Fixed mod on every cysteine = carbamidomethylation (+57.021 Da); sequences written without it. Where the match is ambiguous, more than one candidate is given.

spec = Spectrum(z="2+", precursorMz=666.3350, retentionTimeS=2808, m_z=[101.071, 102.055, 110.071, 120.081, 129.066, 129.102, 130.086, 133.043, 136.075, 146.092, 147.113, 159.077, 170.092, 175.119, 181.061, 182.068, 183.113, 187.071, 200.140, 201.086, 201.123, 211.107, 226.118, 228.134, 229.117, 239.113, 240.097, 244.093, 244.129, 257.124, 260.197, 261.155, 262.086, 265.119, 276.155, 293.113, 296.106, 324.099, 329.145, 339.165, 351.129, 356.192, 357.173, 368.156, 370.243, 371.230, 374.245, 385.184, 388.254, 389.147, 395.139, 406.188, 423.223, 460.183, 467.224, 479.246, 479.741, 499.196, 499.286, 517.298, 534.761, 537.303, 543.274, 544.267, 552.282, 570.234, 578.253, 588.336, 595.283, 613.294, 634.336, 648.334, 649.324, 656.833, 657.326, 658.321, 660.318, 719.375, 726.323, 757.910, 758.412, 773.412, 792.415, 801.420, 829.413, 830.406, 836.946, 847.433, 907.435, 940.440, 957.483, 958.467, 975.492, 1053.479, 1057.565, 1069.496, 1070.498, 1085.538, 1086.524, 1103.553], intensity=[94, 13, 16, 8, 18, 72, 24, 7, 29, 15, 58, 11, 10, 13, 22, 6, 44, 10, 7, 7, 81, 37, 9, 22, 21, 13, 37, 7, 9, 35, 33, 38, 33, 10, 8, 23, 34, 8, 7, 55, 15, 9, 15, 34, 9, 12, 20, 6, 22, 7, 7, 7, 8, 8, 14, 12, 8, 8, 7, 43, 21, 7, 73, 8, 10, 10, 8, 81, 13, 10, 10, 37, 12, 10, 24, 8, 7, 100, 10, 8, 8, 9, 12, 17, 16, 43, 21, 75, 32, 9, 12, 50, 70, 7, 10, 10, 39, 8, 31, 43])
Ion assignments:
- 147.113: y1+
- 260.197: y2+
- 388.254: y3+
- 517.298: y4+
- 588.336: y5+
- 719.375: y6+
- 847.433: y7+
- 975.492: y8+
- 1103.553: y9+
- 552.282: y9++
- 229.117: b2+
- 357.173: b3+
- 613.294: b5+
- 129.102: y1-H2O+
- 130.086: y1-NH3+
- 370.243: y3-H2O+
- 371.230: y3-NH3+
- 499.286: y4-H2O+
- 830.406: y7-NH3+
- 957.483: y8-H2O+
- 958.467: y8-NH3+
- 479.246: y8-H2O++
- 479.741: y8-NH3++
- 1085.538: y9-H2O+
- 1086.524: y9-NH3+
- 543.274: y9-H2O++
- 211.107: b2-H2O+
- 339.165: b3-H2O+
- 467.224: b4-H2O+
- 595.283: b5-H2O+
- 726.323: b6-H2O+
- 102.055: a1+
- 201.123: a2+
- 657.326: p-H2O++
- 200.140: internal-VQ-CO
- 201.086: internal-AE
- 228.134: internal-VQ
- 257.124: internal-QQ
- 329.145: internal-AEQ
- 356.192: internal-VQQ
- 385.184: internal-QQQ
- 460.183: internal-QMAE
- 101.071: Q immonium
Leading candidate: EVQQQMAEQLK, probability 0.99
Mods: none | Monoisotopic mass: 1330.6551 Da | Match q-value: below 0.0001 | Stretches of unproven order: E1-V2

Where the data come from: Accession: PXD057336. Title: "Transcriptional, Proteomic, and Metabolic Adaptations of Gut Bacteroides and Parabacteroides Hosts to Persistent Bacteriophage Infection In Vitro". The protease used was trypsin. MS/MS on Orbitrap Exploris 480, fragmentation by HCD.